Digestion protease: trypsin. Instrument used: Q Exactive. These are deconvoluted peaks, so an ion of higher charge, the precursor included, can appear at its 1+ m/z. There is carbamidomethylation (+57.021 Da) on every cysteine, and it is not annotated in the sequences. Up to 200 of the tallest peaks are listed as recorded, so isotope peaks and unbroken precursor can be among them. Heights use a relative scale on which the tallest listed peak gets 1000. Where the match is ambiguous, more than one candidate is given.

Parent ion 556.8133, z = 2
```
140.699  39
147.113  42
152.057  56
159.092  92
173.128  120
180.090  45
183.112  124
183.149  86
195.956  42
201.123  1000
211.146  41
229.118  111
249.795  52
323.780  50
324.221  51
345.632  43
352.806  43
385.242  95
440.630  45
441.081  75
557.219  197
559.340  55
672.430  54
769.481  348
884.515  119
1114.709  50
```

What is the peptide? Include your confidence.
DLDPIEVALK [0.99]

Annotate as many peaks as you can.
a2 = 201.123 | y7 = 769.481 | y8 = 884.515 | b2 = 229.118 | y7++ = 385.242 | int PI-CO = 183.149 | y5 = 559.340 | y6 = 672.430 | y1 = 147.113 | int PI = 211.146

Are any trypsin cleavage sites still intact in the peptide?
Count: 0.